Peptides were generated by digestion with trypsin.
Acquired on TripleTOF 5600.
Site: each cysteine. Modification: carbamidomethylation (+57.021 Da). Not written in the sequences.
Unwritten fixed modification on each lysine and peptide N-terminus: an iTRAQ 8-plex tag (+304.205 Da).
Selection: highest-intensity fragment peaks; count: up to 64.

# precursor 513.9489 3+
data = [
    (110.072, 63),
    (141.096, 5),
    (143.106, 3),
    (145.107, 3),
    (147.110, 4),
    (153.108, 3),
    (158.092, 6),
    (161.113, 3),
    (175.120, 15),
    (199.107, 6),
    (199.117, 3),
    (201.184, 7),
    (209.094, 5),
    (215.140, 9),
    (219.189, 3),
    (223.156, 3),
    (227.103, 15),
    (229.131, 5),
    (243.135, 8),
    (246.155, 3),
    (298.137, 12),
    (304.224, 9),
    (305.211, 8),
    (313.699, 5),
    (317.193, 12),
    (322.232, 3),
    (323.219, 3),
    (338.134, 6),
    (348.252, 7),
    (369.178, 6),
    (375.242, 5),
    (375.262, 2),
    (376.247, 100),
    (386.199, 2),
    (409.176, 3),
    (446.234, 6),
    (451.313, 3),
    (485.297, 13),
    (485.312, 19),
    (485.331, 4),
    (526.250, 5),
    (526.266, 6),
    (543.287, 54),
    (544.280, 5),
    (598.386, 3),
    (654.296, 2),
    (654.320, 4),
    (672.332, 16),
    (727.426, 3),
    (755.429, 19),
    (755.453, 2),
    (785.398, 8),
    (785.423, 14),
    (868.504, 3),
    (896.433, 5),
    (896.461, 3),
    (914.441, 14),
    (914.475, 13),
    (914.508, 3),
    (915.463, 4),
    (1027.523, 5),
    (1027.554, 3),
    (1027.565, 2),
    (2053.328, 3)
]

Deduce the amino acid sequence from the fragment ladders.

Taking the precursor at m/z 513.9489 with its charge of 3+, we get a neutral mass of 1538.825 Da.

Reading from the C-terminal end, the y series starts at water plus a proton (19.018):
y1 175.120: +156.102 = R
y2 246.155: +71.035 = A
y3 317.193: +71.038 = A
y4 446.234: +129.041 = E
y5 543.287: +97.053 = P
y6 672.332: +129.045 = E
y7 785.423: +113.091 = L/I
y9 1027.554: +242.131 = a gap, perhaps E + L/I
The gap from the last y ion to the whole peptide (MH+) is 512.28, which corresponds to residues not identified by this step

Here is the b series, read from the N-terminus and starting from a proton (1.007):
b1 376.247: +375.240 = A with the terminal +304.21
b 755.429: +379.182 = residues not identified by this step
b 868.504: +113.075 = L/I

Across the two ladders, b 376.247 to the complement of y 1027.554: 137.04 = H

The steps fix AH<242.131>LEPEAAR, where a mass stands for residues that they leave open. Any L could be I.

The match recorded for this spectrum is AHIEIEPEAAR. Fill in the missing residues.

IE accounts for the 242.131 gap (calc. 242.127).
The peptide's calculated mass is 1538.836 Da.

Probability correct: 99%
Assignments:
Imm-H 110.072
y1-NH3+ 158.092
y1+ 175.120
internal EP-CO 199.107
internal EP-H2O 209.094
internal IE-CO 215.140
internal EP 227.103
y2-NH3+ 229.131
internal IE 243.135
y2+ 246.155
internal PEA 298.137
whole tag 305.211
b3++ 313.699
y3+ 317.193
a1+ 348.252
internal PEAA 369.178
b1+ 376.247
y4+ 446.234
a2+ 485.312
y5-NH3+ 526.266
y5+ 543.287
a3+ 598.386
y6-H2O+ 654.320
y6+ 672.332
b4+ 755.429
y7+ 785.423
b5+ 868.504
y8-H2O+ 896.461
y8+ 914.441
y9+ 1027.554